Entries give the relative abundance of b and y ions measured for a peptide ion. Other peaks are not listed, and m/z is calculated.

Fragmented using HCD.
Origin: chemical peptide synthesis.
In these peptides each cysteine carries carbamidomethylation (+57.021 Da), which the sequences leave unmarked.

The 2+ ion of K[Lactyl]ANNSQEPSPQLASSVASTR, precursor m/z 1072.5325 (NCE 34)
175.119: 60 = y_1
272.160: 98 = b_2
276.167: 29 = y_2
363.199: 94 = y_3
386.203: 83 = b_3
434.236: 57 = y_4
500.246: 46 = b_4
533.304: 28 = y_5
587.278: 52 = b_5
620.336: 59 = y_6
707.368: 136 = y_7
778.405: 136 = y_8
779.397: 41 = y_15^2
891.489: 79 = y_9
1116.601: 261 = y_11
1203.633: 49 = y_12
1300.686: 1000 = y_13
1429.728: 192 = y_14
1557.787: 62 = y_15
1644.819: 65 = y_16

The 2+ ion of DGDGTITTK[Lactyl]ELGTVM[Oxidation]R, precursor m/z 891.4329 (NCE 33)
173.056: 86 = b_2
175.119: 522 = y_1
288.083: 165 = b_3
322.154: 122 = y_2
345.104: 86 = b_4
421.223: 70 = y_3
446.152: 265 = b_5
511.271: 29 = y_8^2
522.270: 123 = y_4
559.236: 36 = b_6
561.795: 18 = y_9^2
579.292: 492 = y_5
660.284: 54 = b_7
692.376: 351 = y_6
821.419: 427 = y_7
1021.535: 346 = y_8
1090.490: 23 = b_10
1122.582: 469 = y_9
1223.630: 1000 = y_10
1336.714: 245 = y_11
1437.762: 25 = y_12

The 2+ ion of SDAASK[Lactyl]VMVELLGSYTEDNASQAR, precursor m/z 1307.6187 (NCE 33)
175.119: 1000 = y_1
461.247: 269 = y_4
646.327: 724 = y_6
731.357: 491 = b_7
1154.507: 281 = y_10
1298.561: 922 = y_12
1411.645: 476 = y_13
1653.771: 310 = y_15

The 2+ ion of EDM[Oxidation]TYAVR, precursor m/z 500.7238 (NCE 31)
175.119: 606 = y_1
245.077: 90 = b_2
254.648: 73 = y_4^2
274.187: 397 = y_2
305.171: 3 = y_5^2
345.224: 1000 = y_3
378.689: 46 = y_6^2
392.112: 46 = b_3
436.203: 9 = y_7^2
493.160: 2 = b_4
508.288: 866 = y_4
609.336: 725 = y_5
756.371: 112 = y_6
826.329: 3 = b_7
871.398: 21 = y_7

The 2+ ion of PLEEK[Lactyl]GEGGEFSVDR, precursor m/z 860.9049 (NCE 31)
175.119: 481 = y_1
211.144: 702 = b_2
290.146: 167 = y_2
340.187: 531 = b_3
389.214: 86 = y_3
469.229: 357 = b_4
476.246: 179 = y_4
498.225: 79 = y_9^2
526.736: 3 = y_10^2
623.315: 160 = y_5
626.794: 29 = y_11^2
669.345: 229 = b_5
691.315: 5 = y_12^2
716.336: 3 = b_13^2
726.367: 42 = b_6
752.357: 44 = y_6
755.836: 23 = y_13^2
809.379: 173 = y_7
812.378: 18 = y_14^2
855.409: 53 = b_7
866.400: 547 = y_8
912.431: 25 = b_8
969.452: 10 = b_9
995.443: 200 = y_9
1052.464: 1000 = y_10
1098.495: 48 = b_10
1245.563: 10 = b_11
1252.580: 344 = y_11
1332.595: 4 = b_12
1381.623: 309 = y_12
1510.666: 286 = y_13
1546.691: 10 = b_14
1623.750: 73 = y_14

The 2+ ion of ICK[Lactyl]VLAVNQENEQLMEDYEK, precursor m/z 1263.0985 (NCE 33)
147.113: 247 = y_1
276.155: 291 = y_2
439.219: 416 = y_3
554.246: 512 = y_4
683.288: 450 = y_5
814.329: 1000 = y_6
927.413: 831 = y_7
1055.471: 296 = y_8
1184.514: 168 = y_9
1298.557: 319 = y_10
1427.599: 238 = y_11
1669.701: 406 = y_13

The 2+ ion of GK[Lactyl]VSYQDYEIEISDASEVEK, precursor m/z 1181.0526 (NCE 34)
147.113: 61 = y_1
258.145: 1000 = b_2
276.155: 112 = y_2
357.213: 198 = b_3
375.224: 128 = y_3
444.245: 52 = b_4
504.266: 93 = y_4
591.298: 134 = y_5
607.309: 19 = b_5
662.336: 190 = y_6
777.362: 85 = y_7
864.395: 263 = y_8
977.479: 114 = y_9
1106.521: 164 = y_10
1219.605: 84 = y_11
1348.648: 59 = y_12
1511.711: 52 = y_13
1626.738: 41 = y_14
1754.797: 15 = y_15